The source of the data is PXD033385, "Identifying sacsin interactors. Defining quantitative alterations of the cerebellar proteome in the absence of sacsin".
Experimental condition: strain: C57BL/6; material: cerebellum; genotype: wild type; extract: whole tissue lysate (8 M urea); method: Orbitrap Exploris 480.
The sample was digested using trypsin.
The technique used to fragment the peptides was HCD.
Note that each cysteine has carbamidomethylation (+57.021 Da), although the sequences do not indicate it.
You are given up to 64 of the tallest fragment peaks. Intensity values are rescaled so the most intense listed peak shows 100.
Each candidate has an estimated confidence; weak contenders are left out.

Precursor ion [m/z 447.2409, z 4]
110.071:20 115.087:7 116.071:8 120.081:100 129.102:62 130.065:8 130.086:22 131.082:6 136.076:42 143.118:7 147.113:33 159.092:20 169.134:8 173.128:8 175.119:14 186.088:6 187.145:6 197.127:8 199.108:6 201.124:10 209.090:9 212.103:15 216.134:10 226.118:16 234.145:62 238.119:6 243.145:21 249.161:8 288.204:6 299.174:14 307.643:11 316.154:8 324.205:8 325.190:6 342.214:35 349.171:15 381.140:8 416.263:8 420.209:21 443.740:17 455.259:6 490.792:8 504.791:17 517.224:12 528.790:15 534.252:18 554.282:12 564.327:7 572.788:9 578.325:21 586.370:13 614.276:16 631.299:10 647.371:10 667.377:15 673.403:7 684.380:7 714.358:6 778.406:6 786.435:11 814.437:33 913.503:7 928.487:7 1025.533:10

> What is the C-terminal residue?
Lysine [K].

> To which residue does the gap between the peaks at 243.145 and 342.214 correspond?
The spacing of 99.069 matches valine (V), whose residue mass is 99.068.

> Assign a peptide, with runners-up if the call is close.
1. NKVPWNRLFPNADSK (prob. 99%)

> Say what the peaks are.
120.081 -> immonium F, 129.102 -> y(1)-H2O+, 130.086 -> y(1)-NH3+, 147.113 -> y(1)+, 159.092 -> immonium W, 169.134 -> internal VP-CO, 186.088 -> internal NA, 197.127 -> internal VP, 212.103 -> internal PN, 216.134 -> y(2)-H2O+, 226.118 -> b(2)-NH3+, 234.145 -> y(2)+, 243.145 -> b(2)+, 307.643 -> y(6)-NH3++, 316.154 -> y(6)++, 324.205 -> b(3)-H2O+, 325.190 -> b(3)-NH3+, 342.214 -> b(3)+, 349.171 -> y(3)+, 420.209 -> y(4)+, 504.791 -> b(8)++, 517.224 -> y(5)-NH3+, 534.252 -> y(5)+, 554.282 -> internal PWNR, 572.788 -> y(10)-NH3++, 578.325 -> b(9)++, 614.276 -> y(6)-NH3+, 631.299 -> y(6)+, 714.358 -> y(12)-NH3++, 814.437 -> internal PWNRLF

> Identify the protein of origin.
Mitogen-activated protein kinase 1 (MAPK1, P28482, Homo sapiens), residues 271 to 285; the same sequence is also encoded elsewhere (other genes: 1).